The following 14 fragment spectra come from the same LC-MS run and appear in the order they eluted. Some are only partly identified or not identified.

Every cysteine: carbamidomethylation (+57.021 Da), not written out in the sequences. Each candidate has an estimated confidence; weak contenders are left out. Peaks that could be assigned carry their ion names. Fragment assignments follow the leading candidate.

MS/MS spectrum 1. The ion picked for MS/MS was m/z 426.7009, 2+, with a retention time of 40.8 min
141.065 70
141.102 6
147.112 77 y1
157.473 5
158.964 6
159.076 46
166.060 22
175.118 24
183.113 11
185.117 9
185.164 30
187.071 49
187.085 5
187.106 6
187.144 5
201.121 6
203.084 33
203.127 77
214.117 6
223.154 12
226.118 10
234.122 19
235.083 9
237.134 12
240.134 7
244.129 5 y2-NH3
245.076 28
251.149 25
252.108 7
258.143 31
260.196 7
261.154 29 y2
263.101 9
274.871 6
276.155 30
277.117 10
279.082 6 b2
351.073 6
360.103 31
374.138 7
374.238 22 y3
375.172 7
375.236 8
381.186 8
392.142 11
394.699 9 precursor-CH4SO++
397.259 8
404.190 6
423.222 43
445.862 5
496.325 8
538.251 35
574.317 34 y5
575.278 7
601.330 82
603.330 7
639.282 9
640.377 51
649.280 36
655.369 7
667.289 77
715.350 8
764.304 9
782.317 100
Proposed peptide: M[Oxidation]MAEINK, 0.60; alternatively MM[Oxidation]AEINK, 0.30
The site of the modification is ambiguous.
Probable second peptide in the scan: ADEDFEK [z=2] - b2 (187.071); y2 (276.155); y3 (423.222); y4 (538.251); y5 (667.289); y6 (782.317)

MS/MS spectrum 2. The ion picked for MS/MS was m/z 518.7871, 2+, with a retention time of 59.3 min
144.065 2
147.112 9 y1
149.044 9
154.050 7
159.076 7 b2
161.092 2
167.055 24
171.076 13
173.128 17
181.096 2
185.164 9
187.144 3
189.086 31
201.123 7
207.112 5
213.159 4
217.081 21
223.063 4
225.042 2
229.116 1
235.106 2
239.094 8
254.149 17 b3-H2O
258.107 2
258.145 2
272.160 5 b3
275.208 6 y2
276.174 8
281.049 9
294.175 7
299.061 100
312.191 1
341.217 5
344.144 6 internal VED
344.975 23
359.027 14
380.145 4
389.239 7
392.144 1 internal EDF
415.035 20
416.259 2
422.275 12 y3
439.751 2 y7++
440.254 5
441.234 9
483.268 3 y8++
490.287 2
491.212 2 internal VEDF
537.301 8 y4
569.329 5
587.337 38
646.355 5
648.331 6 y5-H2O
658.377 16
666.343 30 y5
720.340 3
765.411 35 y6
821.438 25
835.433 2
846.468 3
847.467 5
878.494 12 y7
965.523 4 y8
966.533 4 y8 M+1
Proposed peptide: ASLVEDFKK, 0.99
Calculated mass: 1035.5601 Da

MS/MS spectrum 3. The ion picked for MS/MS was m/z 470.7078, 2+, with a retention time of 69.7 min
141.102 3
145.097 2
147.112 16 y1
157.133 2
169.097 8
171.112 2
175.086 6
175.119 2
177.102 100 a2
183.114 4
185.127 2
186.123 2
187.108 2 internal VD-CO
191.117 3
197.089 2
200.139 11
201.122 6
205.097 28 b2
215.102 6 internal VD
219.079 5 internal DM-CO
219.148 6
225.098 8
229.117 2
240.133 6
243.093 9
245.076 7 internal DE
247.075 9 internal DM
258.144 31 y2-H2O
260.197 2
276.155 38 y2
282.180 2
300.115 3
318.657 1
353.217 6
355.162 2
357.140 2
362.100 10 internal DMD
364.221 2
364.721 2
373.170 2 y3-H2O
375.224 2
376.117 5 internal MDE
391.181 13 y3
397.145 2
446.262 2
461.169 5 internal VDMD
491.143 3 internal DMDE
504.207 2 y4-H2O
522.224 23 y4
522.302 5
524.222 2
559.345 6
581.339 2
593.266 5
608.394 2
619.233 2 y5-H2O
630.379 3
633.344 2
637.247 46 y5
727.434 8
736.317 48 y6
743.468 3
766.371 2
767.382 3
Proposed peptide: GFVDMDEK, 0.99
Calculated mass: 939.4008 Da
Probable second peptide in the scan: SHDGLTAPAIAVEK [z=3] - b2 (225.098); y3 (375.224); b4 (397.145); y4 (446.262); y5 (559.345); y6 (630.379); y7 (727.434)

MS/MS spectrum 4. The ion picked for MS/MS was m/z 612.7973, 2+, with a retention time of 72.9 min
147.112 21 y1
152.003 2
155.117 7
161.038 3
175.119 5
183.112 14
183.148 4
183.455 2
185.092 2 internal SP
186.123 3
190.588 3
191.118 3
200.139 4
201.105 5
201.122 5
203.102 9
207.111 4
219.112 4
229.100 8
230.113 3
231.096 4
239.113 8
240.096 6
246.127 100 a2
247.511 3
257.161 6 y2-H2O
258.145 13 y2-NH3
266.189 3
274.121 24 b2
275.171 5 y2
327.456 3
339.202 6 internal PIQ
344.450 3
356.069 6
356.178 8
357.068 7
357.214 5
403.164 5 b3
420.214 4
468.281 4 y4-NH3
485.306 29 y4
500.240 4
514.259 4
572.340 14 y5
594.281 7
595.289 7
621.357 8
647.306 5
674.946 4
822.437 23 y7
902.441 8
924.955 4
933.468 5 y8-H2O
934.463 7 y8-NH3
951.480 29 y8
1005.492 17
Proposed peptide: CLESYSPIQK, 0.99
Calculated mass: 1223.5856 Da

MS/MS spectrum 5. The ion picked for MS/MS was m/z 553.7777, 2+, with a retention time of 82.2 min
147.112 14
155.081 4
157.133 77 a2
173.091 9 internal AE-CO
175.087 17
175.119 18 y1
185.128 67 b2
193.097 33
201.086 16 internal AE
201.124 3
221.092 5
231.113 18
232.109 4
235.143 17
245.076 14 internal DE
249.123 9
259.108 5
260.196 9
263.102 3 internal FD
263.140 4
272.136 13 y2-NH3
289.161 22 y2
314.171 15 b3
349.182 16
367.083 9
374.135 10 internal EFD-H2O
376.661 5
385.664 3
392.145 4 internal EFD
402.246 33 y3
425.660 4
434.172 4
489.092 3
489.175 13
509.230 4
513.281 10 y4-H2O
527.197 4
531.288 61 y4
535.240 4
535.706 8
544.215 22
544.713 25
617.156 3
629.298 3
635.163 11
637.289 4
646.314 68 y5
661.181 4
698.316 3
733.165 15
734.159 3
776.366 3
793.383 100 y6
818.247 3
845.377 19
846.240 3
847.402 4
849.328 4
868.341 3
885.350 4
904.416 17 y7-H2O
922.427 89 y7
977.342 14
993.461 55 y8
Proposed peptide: LAEFDEINR, 0.99
Calculated mass: 1105.5404 Da

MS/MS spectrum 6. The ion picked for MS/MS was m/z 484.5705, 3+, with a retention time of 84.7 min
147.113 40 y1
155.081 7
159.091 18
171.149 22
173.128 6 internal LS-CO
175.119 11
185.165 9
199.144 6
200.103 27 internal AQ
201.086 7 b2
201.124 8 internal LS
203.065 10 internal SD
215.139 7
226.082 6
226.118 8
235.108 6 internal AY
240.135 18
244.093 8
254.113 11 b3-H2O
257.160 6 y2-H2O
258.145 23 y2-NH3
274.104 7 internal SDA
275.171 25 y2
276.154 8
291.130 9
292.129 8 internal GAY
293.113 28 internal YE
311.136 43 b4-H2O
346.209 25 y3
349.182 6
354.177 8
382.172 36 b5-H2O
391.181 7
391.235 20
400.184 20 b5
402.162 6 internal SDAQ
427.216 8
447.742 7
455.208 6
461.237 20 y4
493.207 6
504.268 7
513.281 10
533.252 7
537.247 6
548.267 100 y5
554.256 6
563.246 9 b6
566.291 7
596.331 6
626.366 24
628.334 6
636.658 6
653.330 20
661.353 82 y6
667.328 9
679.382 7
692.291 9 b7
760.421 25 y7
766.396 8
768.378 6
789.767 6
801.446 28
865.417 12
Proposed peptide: EAAGAYEVLSDAQK, 0.99
Calculated mass: 1450.6940 Da

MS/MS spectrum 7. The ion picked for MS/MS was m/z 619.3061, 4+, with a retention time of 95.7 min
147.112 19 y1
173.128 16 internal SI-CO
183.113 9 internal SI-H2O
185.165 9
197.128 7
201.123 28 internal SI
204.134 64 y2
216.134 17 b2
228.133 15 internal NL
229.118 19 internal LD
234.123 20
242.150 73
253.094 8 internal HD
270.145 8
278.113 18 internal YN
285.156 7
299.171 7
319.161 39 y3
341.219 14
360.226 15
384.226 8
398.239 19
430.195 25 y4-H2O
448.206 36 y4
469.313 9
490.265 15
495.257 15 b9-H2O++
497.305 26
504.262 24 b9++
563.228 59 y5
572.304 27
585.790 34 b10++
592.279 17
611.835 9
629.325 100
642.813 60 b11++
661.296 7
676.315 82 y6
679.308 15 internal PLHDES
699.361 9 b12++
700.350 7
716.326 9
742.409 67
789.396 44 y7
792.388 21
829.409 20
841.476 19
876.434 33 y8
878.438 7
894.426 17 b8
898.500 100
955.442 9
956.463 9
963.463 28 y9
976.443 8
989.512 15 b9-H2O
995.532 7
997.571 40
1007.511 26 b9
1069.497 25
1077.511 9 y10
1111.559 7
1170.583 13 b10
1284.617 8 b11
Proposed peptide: SKPLHDESIYNLNSSLLDEDGK, 0.99
Calculated mass: 2473.1973 Da

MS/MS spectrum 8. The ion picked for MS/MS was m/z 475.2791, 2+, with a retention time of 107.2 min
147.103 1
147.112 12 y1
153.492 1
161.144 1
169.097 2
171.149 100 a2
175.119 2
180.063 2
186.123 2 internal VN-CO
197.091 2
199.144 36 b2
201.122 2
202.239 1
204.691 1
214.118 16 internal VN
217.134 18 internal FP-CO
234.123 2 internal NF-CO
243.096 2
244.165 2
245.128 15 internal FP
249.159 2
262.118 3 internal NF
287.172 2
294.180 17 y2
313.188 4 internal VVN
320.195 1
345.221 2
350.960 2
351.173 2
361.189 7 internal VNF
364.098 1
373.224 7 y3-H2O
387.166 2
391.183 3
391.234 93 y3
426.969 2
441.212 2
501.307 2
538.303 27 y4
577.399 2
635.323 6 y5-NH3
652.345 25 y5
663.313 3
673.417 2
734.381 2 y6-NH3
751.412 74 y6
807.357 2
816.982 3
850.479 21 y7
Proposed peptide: VVVNFPFK, 0.99
Calculated mass: 948.5433 Da

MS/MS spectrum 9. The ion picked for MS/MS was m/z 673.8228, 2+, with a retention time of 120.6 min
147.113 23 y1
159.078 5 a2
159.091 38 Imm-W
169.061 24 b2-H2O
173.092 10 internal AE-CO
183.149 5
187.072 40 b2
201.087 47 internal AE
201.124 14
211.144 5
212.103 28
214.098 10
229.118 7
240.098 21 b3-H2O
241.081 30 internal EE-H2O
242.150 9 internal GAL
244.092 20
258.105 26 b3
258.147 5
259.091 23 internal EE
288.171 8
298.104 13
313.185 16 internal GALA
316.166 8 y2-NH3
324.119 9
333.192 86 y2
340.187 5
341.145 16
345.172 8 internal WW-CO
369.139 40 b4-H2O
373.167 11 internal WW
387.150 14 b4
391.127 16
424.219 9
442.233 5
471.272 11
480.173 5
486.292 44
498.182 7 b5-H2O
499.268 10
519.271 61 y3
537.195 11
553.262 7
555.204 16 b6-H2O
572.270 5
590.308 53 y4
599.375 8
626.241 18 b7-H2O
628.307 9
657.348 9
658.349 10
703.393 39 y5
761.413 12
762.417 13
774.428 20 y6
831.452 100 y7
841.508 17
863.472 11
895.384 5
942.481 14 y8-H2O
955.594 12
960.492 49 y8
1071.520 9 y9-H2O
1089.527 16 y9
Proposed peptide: EGAEEGALAWWK, 0.99
Calculated mass: 1345.6303 Da

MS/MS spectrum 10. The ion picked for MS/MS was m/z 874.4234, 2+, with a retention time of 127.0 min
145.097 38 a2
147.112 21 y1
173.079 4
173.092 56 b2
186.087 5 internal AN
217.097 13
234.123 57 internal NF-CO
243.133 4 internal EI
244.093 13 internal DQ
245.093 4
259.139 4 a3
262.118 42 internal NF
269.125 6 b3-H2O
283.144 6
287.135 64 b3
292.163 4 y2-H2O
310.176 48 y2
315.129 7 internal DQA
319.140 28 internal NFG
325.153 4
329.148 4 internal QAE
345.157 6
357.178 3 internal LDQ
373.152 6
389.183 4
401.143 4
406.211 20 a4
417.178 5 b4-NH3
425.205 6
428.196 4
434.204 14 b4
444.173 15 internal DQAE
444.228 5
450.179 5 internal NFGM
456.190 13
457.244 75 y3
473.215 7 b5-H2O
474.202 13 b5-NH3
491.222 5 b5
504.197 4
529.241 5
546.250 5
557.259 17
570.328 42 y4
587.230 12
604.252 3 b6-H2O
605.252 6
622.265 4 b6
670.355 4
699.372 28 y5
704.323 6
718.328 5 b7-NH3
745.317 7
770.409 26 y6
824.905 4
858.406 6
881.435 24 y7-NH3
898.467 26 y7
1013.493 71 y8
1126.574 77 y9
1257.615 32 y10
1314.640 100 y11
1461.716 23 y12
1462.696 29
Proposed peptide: TANFGMLDQAEIFYK, 0.99
Calculated mass: 1746.8287 Da

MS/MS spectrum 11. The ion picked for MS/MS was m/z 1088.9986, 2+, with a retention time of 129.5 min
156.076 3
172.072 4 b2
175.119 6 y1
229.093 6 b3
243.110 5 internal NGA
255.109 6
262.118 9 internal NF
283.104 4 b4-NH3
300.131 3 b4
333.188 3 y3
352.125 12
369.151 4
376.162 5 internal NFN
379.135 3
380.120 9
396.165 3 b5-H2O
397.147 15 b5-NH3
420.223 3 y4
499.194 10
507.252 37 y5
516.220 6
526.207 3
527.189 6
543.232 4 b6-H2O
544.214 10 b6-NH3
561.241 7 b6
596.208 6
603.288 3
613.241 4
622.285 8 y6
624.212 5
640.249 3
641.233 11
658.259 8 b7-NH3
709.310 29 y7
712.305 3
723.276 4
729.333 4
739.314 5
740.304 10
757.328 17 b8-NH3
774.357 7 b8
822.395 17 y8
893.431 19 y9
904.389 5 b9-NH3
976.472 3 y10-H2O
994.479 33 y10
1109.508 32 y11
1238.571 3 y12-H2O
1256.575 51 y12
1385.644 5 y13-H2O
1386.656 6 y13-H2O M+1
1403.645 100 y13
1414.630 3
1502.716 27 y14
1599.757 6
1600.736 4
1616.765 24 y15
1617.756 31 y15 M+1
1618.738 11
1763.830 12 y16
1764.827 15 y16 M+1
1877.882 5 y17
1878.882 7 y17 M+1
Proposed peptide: GNGANFNVFFDTALSDSSSAR, 0.99
Calculated mass: 2175.9821 Da

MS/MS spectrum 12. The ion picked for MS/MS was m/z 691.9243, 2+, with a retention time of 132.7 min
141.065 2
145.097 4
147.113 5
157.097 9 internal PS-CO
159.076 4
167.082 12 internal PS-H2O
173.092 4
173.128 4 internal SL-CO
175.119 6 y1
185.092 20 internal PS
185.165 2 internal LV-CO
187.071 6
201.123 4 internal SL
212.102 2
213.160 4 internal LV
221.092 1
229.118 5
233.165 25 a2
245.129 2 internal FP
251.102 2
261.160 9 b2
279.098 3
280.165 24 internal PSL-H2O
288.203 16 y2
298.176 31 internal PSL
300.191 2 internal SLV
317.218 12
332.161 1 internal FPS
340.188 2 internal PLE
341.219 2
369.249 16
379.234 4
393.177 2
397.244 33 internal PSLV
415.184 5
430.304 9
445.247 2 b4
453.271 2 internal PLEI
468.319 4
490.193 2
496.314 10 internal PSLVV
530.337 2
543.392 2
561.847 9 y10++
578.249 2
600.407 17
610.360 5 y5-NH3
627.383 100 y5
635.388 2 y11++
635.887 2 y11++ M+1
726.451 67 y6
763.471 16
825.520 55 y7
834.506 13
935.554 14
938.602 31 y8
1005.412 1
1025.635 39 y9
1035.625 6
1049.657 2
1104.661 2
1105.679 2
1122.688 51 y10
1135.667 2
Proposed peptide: IFPSLVVPLEIR, 0.99
Calculated mass: 1381.8333 Da
Probable second peptide in the scan: ADIDYGTAESLTAYGIIGLK [z=3] - y1 (147.113); b2 (187.071); y3 (317.218); b4 (415.184); y4 (430.304); b5 (578.249); y6 (600.407); y7 (763.471); y8 (834.506); y9 (935.554); y11 (1135.667)

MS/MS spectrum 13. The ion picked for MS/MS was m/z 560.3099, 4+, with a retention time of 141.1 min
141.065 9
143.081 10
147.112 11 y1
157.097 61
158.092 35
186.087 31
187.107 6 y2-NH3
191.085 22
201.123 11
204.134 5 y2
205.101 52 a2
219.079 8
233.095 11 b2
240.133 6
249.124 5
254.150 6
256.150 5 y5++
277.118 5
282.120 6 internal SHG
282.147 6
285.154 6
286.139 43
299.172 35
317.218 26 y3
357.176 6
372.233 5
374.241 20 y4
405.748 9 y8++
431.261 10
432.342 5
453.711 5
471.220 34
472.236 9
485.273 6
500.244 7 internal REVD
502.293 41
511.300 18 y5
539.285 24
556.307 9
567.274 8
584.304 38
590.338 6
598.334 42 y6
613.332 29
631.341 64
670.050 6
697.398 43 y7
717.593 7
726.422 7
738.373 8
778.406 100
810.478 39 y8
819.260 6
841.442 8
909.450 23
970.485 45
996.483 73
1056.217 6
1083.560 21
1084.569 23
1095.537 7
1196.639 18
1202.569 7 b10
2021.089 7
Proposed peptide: TMEDILREVDLLLVSHGLGK, 0.99
Calculated mass: 2237.2090 Da
Probable second peptide in the scan: NAIGDIVSMFEANGLK [z=3] - b2 (186.087); b3 (299.172); y4 (431.261); b5 (471.220); b6 (584.304); y6 (631.341); y7 (778.406); y8 (909.450); y9 (996.483)

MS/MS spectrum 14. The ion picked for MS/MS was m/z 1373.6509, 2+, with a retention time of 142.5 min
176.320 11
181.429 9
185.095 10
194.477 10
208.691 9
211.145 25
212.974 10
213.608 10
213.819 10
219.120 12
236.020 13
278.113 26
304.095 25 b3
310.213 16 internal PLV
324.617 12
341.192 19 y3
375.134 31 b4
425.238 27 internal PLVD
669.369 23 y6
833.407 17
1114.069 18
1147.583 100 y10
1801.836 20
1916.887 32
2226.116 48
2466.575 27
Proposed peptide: DMGAFPLVDFTEEFPAFYSQLHGK, 0.60; alternatively other, 0.40

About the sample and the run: The study tests whether the histone-fold protein Bd0055 is an abundant chromatin component in the predatory bacterium Bdellovibrio bacteriovorus. Label-free proteomics was done on whole cell extracts of attack-phase cells and on sucrose-gradient fractions (soluble top fraction versus nucleoid fraction) to measure protein abundance and nucleoid enrichment. This deposit holds whole cell extract runs and top-fraction runs, each in duplicate. The sample: organism: Bdellovibrio bacteriovorus; material: cells; extract: whole cell extract; method: Q Exactive, HCD, 120 min gradient. The proteins underwent trypsin digestion. Fragmented using HCD.